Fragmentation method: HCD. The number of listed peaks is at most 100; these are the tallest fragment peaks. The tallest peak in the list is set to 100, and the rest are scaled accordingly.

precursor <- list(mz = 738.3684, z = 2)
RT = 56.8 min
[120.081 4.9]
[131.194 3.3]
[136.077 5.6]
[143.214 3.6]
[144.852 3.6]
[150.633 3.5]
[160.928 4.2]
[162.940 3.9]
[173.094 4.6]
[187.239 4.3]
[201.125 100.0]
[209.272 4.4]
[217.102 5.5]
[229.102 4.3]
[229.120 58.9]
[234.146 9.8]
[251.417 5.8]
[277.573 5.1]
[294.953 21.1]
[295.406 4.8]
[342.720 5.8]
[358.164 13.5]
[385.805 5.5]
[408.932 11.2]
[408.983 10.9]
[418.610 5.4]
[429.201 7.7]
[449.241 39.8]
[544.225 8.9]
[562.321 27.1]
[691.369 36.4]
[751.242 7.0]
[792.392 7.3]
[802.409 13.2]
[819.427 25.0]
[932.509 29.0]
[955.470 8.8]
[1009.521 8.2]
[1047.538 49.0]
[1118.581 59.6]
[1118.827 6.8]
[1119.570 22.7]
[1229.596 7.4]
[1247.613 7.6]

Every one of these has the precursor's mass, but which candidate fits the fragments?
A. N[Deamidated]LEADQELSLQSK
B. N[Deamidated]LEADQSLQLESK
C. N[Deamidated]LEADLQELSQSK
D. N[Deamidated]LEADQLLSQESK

The answer is N[Deamidated]LEADLQELSQSK, option C.

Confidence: 99%
Fragment matches:
234.146: y2 +SK
449.241: y4 +SQ
562.321: y5 +L
691.369: y6 +E
819.427: y7 +Q
932.509: y8 +L
1047.538: y9 +D
1118.581: y10 +A
1247.613: y11 +E
229.120: b2 +N[Deamidated]L
358.164: b3 +E
429.201: b4 +A
544.225: b5 +D
802.409: y7-NH3
1229.596: y11-H2O
201.125: a2